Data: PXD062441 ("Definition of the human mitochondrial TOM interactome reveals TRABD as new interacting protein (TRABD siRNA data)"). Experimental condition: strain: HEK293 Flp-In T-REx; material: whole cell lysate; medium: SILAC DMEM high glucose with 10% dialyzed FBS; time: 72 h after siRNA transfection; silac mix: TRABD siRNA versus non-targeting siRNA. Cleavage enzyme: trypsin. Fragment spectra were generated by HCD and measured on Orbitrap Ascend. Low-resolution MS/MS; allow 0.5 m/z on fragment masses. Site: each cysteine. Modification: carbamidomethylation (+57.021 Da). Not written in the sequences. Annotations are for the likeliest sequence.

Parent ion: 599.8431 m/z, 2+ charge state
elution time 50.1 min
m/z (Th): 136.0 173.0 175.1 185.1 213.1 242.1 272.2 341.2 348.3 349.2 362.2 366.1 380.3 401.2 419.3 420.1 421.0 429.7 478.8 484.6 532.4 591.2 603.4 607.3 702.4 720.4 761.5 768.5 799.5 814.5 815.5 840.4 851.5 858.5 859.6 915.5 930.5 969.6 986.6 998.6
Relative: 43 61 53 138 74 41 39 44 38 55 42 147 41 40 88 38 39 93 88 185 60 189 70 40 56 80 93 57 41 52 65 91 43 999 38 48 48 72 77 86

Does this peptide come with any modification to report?
Yes, it is modified: a heavy SILAC label on R11.

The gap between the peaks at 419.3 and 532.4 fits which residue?
Between the peaks lies a gap of 113.1, matching leucine or isoleucine (L/I), for which the residue mass is 113.1.

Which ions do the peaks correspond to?
858.5 = y8 | 591.2 = precursor-H2O²⁺ | 185.1 = y1 or a2 | 761.5 = y7 | 429.7 = y8²⁺ | 840.4 = y8-H2O | 419.3 = y3 | 213.1 = b2 | 969.6 = y9-NH3 | 603.4 = y5 | 532.4 = y4 | 341.2 = b3 | 401.2 = y3-H2O | 272.2 = y2 | 859.6 = y8+i

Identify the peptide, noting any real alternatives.
VLQPGTALFSR[Label:13C(6)15N(4)]
Probability: 0.99

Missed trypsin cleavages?
Missed sites: 0.

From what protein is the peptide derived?
Guanine nucleotide exchange factor MSS4 (RABIF, P47224), residues 30 to 40.